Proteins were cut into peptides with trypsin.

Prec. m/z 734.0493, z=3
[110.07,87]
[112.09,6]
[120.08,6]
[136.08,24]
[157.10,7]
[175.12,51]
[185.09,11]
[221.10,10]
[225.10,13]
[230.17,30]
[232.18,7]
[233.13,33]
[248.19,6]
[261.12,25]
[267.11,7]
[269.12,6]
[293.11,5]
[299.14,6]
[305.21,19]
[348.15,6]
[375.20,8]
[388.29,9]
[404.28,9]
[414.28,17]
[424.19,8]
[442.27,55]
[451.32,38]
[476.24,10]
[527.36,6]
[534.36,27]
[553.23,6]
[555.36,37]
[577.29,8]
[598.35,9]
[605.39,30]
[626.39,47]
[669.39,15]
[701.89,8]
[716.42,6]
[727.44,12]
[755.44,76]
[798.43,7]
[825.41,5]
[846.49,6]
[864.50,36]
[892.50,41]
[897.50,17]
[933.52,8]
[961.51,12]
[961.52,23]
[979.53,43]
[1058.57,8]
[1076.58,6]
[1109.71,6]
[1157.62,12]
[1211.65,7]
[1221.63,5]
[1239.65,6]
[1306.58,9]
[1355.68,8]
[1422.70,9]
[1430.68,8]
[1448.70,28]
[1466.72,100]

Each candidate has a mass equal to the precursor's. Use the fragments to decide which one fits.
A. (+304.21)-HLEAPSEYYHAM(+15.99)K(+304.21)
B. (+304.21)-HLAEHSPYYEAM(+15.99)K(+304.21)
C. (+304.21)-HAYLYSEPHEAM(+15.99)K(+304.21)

B
Matched b and y fragment ions: 6 for A, 12 for B and 5 for C.

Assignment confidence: almost certain, 99%
Ion assignments: 110.07 = imm. H | 136.08 = imm. Y | 185.09 = internal SP | 225.10 = internal HS | 233.13 = internal PY-CO | 261.12 = internal PY | 267.11 = internal EH | 293.11 = internal YE | 305.21 = intact tag | 348.15 = internal SPY | 414.28 = a(1) | 424.19 = internal PYY | 442.27 = b(1) | 451.32 = y(1) | 527.36 = a(2) | 534.36 = y(2)-CH4SO | 553.23 = internal PYYE | 555.36 = b(2) | 598.35 = y(2) | 605.39 = y(3)-CH4SO | 626.39 = b(3) | 669.39 = y(3) | 727.44 = a(4) | 755.44 = b(4) | 798.43 = y(4) | 864.50 = a(5) | 892.50 = b(5) | 897.50 = y(5)-CH4SO | 961.52 = b(6)-H2O | 979.53 = b(6) | 1058.57 = b(7)-H2O | 1076.58 = b(7) | 1157.62 = y(7)-CH4SO | 1211.65 = a(8) | 1239.65 = b(8)